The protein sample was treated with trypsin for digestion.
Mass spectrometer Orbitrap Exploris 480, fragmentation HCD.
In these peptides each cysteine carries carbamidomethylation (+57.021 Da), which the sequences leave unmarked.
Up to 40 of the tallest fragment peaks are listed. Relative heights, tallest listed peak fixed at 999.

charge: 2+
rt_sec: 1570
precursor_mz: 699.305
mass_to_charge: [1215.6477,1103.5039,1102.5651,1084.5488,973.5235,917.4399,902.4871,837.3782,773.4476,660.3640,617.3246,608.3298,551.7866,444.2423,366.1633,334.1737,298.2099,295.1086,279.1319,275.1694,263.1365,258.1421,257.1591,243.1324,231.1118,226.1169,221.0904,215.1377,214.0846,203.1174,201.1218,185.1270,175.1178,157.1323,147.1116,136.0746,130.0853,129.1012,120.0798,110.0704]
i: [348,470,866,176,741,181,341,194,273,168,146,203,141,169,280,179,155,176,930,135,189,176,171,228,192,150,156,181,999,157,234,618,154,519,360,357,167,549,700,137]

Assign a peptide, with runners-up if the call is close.
FM[+15.9949]GENWDQVQK (fairly high, 90%)

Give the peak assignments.
147.1116: y1 | 275.1694: y2 | 617.3246: y5 | 917.4399: y7 | 1103.5039: y9 | 295.1086: b2 | 129.1012: y1-H2O | 130.0853: y1-NH3 | 257.1591: y2-H2O | 258.1421: y2-NH3 | 231.1118: b2-CH4SO | 120.0798: imm(F)

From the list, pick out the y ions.
y1, y2, y5, y7 and y9.

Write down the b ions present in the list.
b2.

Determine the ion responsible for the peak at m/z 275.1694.
m/z 275.1694, ion y2, the last 2 residues (QK), charge 1+.